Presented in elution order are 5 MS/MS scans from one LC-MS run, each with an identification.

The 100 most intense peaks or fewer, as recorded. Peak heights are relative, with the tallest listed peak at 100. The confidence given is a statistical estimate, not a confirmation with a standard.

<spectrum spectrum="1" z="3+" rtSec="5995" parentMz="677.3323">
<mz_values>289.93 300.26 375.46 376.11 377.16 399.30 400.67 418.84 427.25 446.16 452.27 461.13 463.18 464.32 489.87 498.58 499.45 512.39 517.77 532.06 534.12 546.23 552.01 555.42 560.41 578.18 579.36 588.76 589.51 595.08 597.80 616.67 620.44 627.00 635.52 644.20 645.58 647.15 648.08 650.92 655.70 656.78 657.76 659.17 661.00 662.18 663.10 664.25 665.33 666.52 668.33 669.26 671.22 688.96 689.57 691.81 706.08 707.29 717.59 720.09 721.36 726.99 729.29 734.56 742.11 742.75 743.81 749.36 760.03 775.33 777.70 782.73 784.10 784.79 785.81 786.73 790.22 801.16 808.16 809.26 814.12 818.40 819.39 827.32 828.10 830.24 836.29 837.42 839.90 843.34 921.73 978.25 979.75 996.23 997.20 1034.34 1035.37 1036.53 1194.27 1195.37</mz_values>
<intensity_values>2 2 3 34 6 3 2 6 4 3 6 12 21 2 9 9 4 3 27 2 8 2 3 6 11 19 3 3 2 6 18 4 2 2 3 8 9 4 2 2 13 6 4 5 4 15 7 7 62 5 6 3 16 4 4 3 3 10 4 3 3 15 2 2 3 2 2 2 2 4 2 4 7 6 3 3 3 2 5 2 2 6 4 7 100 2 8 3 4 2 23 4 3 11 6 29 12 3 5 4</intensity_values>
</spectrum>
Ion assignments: 376.11 is y1 +K[+229.1629], 463.18 is y2 +S, 578.18 is y3 +D, 707.29 is y4 +E, 836.29 is y5 +E, 996.23 is y6 +C[+57.0215], 498.58 is y6++, 655.70 is y9++ +SLL, 749.36 is y11++ +MG, 664.25 is b4, 808.16 is b6 +GS, 461.13 is b7++ +L, 1034.34 is b8 +L, 517.77 is b8++, 597.80 is b9++ +C[+57.0215], 662.18 is b10++ +E, 726.99 is b11++ +E, 828.10 is b13++ +DS, 790.22 is b6-H2O, 671.22 is p-H2O+++, 377.16 is y1 isotope, 464.32 is y2 isotope, 579.36 is y3 isotope, 809.26 is b6 isotope, 837.42 is y5 isotope, 997.20 is y6 isotope, 1035.37 is b8 isotope
Candidate peptides:
1. [+229.1629]-SESMGSLLC[+57.0215]EEDSK[+229.1629]	99%
Theoretical neutral mass: 2028.9750 Da | Observed mass: 2028.975 Da | Order taken from the database: S1-S3

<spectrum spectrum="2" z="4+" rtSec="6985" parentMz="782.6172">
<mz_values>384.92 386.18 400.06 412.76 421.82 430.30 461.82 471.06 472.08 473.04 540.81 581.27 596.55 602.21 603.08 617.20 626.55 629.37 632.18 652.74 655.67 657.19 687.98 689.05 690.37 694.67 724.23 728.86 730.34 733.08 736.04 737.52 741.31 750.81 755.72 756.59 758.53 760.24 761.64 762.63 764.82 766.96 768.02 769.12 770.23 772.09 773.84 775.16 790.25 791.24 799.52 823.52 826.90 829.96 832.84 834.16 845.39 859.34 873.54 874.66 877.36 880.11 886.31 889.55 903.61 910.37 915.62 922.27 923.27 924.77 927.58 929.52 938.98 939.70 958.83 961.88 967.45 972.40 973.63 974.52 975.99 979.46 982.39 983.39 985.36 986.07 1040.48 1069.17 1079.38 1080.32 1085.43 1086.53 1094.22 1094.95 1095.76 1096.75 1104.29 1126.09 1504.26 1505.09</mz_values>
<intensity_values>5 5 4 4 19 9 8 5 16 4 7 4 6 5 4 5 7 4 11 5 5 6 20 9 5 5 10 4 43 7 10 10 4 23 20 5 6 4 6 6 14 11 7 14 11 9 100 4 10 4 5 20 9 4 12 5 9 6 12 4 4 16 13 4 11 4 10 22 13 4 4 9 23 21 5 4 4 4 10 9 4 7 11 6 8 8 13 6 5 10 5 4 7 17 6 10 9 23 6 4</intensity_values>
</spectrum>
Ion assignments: 472.08 is y4, 632.18 is y5 +C[+57.0215], 733.08 is y6 +T, 790.25 is y7 +G, 877.36 is y8 +S, 975.99 is y19++, 736.04 is y22+++ +PAS, 769.12 is y23+++ +V, 922.27 is b6, 829.96 is b14++, 903.61 is b15++ +F, 938.98 is b16++ +A, 982.39 is b17++ +S, 1040.48 is b18++ +D, 1126.09 is b20++ +GD, 859.34 is y8-H2O, 973.63 is b17-H2O++, 730.34 is y22-H2O+++ or y22-NH3+++, 473.04 is y4 isotope, 791.24 is y7 isotope, 923.27 is b6 isotope
Candidate peptides:
1. [+229.1629]-YSDVEVPASVTGHSFASDGDSGTC[+57.0215]SPLR	99%
Theoretical neutral mass: 3126.4403 Da | Species: Mus musculus | Observed mass: 3126.440 Da | Order taken from the database: Y1-E5, P7-S9, V10-S14, G19-D20, S25-R28

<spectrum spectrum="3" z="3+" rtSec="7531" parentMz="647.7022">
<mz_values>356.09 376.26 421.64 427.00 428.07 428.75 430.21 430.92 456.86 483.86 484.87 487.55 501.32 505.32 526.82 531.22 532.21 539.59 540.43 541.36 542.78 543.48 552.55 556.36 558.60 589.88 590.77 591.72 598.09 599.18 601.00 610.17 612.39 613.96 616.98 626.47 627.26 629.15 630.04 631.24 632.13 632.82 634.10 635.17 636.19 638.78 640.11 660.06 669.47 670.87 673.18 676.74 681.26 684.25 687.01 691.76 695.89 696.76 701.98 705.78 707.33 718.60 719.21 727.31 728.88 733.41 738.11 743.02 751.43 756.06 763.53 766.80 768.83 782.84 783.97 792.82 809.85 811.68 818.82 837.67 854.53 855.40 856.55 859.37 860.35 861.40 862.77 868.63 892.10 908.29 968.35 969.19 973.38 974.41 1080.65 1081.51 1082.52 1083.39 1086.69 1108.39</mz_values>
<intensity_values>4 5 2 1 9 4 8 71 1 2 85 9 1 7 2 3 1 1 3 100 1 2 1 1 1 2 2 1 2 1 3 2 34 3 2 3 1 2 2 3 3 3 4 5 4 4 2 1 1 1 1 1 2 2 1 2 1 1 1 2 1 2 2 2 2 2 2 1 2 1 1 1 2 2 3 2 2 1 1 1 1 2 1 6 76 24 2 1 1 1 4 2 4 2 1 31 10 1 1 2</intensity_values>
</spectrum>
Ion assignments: 376.26 is y1 +K[+229.1629], 505.32 is y2 +E, 860.35 is y5 +PEE, 430.92 is y5++, 973.38 is y6 +L, 487.55 is y6++, 705.78 is y10++, 531.22 is b3 +[+229.1629]-DSV, 428.07 is b6++ +PQV, 968.35 is b7 +L, 484.87 is b7++, 1081.51 is b8 +L, 541.36 is b8++, 589.88 is b9++ +P, 532.21 is b3 isotope, 861.40 is y5 isotope, 969.19 is b7 isotope, 974.41 is y6 isotope, 1082.52 is b8 isotope
Candidate peptides:
1. [+229.1629]-DSVPQVLLPEEEK[+229.1629]	99%
Theoretical neutral mass: 1940.0872 Da | Species: Mus musculus | Observed mass: 1940.085 Da | Order taken from the database: D1-V3, P4-V6

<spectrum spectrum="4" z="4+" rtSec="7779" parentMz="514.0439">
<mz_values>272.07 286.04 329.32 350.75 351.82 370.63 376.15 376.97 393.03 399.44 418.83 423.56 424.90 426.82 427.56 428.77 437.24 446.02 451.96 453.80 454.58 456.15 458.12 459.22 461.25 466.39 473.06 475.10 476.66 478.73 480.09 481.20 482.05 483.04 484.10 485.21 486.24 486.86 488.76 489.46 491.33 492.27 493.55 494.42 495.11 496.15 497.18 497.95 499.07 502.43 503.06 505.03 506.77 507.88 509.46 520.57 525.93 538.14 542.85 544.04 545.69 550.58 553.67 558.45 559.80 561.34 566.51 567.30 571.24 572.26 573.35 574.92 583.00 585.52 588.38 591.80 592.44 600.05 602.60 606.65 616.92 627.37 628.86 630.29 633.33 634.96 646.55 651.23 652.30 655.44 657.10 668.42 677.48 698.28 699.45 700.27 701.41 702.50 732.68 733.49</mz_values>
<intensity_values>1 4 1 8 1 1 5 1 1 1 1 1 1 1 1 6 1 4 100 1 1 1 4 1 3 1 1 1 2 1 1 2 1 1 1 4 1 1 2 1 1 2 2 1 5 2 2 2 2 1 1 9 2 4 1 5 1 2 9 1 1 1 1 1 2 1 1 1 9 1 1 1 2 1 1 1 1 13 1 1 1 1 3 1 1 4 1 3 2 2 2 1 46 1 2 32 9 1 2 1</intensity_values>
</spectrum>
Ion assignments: 376.15 is y1 +K[+229.1629], 600.05 is y8++, 628.86 is y9++ +G, 677.48 is y10++ +P, 451.96 is y10+++, 458.12 is b2 +[+229.1629]-DL, 571.24 is b3 +L, 700.27 is b4 +E, 350.75 is b4++, 507.88 is b7++ +PGC[+57.0215], 376.97 is y1 isotope, 459.22 is b2 isotope, 572.26 is b3 isotope, 701.41 is b4 isotope
Candidate peptides:
1. [+229.1629]-DLLEPGC[+57.0215]SVLLNHK[+229.1629]	99%
Theoretical neutral mass: 2052.1443 Da | Species: Homo sapiens | Observed mass: 2052.146 Da | Order taken from the database: D1-L2, S8-H13

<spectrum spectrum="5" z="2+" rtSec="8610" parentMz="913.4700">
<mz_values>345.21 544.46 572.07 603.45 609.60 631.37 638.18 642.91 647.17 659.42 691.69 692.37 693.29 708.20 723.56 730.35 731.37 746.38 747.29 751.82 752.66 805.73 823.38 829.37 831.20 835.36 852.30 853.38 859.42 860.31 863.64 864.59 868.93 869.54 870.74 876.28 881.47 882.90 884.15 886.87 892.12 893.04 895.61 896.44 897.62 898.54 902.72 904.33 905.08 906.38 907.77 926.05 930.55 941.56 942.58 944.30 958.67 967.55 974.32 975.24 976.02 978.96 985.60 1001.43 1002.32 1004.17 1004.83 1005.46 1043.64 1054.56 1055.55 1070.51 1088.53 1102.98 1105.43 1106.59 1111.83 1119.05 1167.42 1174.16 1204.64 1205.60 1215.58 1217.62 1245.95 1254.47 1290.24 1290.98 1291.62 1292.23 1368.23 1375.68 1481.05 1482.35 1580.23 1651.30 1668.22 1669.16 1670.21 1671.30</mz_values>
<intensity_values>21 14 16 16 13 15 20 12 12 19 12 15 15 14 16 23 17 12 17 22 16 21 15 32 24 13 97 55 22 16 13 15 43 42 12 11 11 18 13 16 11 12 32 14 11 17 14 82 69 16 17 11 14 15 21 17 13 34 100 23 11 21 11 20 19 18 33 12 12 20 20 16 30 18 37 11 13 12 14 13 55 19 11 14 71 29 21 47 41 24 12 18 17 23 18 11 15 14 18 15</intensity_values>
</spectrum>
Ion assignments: 852.30 is y7, 967.55 is y8 +D, 1167.42 is y10 +SI, 1254.47 is y11 +S, 345.21 is b1 +[+229.1629]-D, 572.07 is b3 +LN, 659.42 is b4 +S, 746.38 is b5 +S, 859.42 is b6 +I, 974.32 is b7 +D, 1215.58 is b9 +LQ, 1070.51 is b8-NH3, 904.33 is p-H2O++, 853.38 is y7 isotope, 860.31 is b6 isotope, 975.24 is b7 isotope
Candidate peptides:
1. [+229.1629]-DLNSSIDLQSFMAR	99%
Theoretical neutral mass: 1824.9243 Da | Observed mass: 1824.925 Da | Order taken from the database: L2-N3, L8-Q9, S10-R14

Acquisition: Organisms in this study: Homo sapiens and Mus musculus. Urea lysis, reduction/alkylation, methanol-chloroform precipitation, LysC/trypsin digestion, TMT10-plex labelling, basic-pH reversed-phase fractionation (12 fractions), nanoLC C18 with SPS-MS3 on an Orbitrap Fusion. Recorded for this sample: material: hippocampus; tmt channels: Ubqln2 knockout and wild type littermates mixed; method: TMT10-plex SPS-MS3, Orbitrap Fusion; fraction: 10. Peptides were produced with trypsin as the protease. MS2 fragmentation method: CID. Fragment masses are of low resolution, good to about 0.5 m/z.